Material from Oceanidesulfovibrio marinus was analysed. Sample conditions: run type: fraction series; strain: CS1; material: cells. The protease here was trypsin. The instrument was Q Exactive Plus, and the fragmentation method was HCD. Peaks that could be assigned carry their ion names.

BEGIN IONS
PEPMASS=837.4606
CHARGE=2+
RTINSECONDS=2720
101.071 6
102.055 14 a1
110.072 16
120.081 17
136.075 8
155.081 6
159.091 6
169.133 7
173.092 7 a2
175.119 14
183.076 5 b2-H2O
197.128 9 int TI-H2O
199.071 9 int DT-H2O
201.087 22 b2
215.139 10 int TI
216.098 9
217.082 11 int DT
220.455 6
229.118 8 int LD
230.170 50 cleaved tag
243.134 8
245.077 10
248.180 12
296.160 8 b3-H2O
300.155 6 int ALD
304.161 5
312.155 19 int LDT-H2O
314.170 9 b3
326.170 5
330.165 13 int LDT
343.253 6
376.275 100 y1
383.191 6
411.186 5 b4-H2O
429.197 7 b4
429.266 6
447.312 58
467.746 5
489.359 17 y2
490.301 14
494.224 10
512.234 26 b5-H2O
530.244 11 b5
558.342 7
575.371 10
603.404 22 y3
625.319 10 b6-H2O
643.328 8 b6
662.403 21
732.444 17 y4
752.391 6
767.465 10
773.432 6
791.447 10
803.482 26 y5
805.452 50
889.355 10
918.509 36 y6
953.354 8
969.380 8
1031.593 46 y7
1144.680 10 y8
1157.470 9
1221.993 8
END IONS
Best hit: EALDTILDAENLK[TMT6plex], confident, 99%
Mods: a TMT 6/10/11-plex tag on K13 | Formula: C70[13C]4H125N16[15N]O26 | Calculated mass: 1672.9086 Da | Explained intensity: 57% | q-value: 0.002 | Measured neutral mass: 1672.907 Da